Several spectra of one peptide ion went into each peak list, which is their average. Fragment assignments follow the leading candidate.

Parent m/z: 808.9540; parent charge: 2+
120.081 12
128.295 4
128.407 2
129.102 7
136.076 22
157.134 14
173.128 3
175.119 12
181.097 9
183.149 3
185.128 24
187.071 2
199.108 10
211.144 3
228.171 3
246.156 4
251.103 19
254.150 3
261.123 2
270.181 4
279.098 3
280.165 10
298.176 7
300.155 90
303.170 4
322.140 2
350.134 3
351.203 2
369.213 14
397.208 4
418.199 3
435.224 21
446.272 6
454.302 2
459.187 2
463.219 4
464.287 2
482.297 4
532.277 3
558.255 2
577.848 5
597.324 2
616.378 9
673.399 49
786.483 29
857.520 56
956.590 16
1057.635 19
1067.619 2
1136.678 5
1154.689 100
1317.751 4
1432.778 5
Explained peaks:
136.08	imm(Y)
157.13	a2
175.12	y1
181.10	int PT-18
185.13	b2
187.07	int AD
199.11	int PT
246.16	y2
251.10	int DY-28
261.12	int YP
279.10	int DY
280.17	int PTV-18
298.18	int PTV
300.16	b3
350.13	int ADY
369.21	int PTVA
435.22	a4
446.27	y4
463.22	b4
482.30	int PTVAI
577.85	y12^2+
616.38	y6
673.40	y7
786.48	y8
857.52	y9
956.59	y10
1057.64	y11
1136.68	y12-18
1154.69	y12
1317.75	y13
1432.78	y14
Possible identities: {"LADYPTVAIGGISLAR": "high, 99%"}
Calculated mass: 1615.8934 Da
Cleavages seen: 12 of 15
Source protein: Thiamine-phosphate synthase (thiE, P30137)
Location: 156-171
Taxon: Escherichia coli

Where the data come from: Sampled organism(s): Escherichia coli. The method of fragmentation was HCD.